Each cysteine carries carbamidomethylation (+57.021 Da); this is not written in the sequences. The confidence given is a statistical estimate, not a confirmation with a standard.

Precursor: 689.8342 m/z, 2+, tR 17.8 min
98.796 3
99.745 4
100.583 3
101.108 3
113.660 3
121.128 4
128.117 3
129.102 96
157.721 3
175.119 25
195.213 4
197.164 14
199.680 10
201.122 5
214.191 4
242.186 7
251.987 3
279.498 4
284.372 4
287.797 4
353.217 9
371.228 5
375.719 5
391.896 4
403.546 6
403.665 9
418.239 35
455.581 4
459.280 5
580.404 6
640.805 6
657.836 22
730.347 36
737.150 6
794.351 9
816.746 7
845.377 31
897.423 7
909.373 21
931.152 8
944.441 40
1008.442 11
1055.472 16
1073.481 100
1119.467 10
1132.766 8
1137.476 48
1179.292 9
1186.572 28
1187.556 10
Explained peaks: 175.119 y1 +R, 418.239 y3 +KD, 794.351 y6 +NM(ox)D, 909.373 y7 +D, 1008.442 y8 +V, 1137.476 y9 +E, 242.186 b2 +KI, 371.228 b3 +E, 730.347 y6-CH4SO, 845.377 y7-CH4SO, 944.441 y8-CH4SO, 1073.481 y9-CH4SO, 1119.467 y9-H2O, 1186.572 y10-CH4SO, 353.217 b3-H2O, 101.108 a1, 214.191 a2, 657.836 prec-CH4SO²⁺
Plausible peptides:
1. KIEVDNM(ox)DKDR [99%]
Modified residues: oxidation on M7 | Theoretical neutral mass: 1377.6558 Da | Mass error: -1.4 ppm | Cleavages seen: 6 of 10 | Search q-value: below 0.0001 | Order not fixed by the main ion series: K1-I2, N6-D8, K9-D10

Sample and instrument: This one is from Schistosoma mansoni. Sample details: material: esophageal fragment of adult worm; time: adult, 45 days after mouse infection. Peptides were generated by digestion with trypsin. Run on Q Exactive HF.